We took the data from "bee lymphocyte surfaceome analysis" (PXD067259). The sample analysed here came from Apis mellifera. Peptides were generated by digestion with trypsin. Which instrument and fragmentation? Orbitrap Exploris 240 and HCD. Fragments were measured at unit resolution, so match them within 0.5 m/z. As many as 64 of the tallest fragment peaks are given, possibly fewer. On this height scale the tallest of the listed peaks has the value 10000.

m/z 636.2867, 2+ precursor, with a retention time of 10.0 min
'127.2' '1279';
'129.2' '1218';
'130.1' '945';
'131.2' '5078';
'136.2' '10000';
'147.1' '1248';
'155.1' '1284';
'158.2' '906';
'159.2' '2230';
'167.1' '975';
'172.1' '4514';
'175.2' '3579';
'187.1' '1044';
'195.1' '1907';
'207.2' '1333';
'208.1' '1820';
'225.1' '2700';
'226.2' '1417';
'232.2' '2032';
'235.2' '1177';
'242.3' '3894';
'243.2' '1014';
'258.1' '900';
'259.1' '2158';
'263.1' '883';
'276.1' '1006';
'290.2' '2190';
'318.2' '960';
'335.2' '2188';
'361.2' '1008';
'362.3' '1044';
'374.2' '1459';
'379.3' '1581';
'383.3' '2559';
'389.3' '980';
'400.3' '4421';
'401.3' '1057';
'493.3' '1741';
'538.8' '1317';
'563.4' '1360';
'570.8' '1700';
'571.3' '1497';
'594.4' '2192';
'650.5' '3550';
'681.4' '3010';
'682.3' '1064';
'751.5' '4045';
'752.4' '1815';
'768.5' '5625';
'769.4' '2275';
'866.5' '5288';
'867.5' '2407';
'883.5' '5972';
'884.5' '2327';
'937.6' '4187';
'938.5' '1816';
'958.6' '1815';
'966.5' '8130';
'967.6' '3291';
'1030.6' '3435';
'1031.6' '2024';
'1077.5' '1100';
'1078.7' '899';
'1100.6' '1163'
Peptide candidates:
  IQM[Oxidation]DSSTNFGR - very strong
Formula: C51H82N16O20S
Monoisotopic mass: 1270.5612 Da
Error: -1.8 ppm
Share of listed intensity explained: 40%
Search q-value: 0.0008
Residues whose order the peaks leave open: I1-Q2
Matched peaks: [(158.2, "y1-NH3"), (175.2, "y1"), (225.1, "b2-NH3"), (232.2, "y2"), (242.3, "b2"), (361.2, "a3 or y3-H2O"), (362.3, "y3-NH3"), (379.3, "y3"), (389.3, "b3"), (493.3, "y4"), (563.4, "a5"), (594.4, "y5"), (681.4, "y6"), (682.3, "y6 13C"), (751.5, "y7-NH3 or a7"), (768.5, "y7"), (769.4, "y7 13C"), (866.5, "y8-NH3"), (867.5, "y8-NH3 13C"), (883.5, "y8"), (884.5, "y8 13C"), (1030.6, "y9"), (1031.6, "y9 13C")]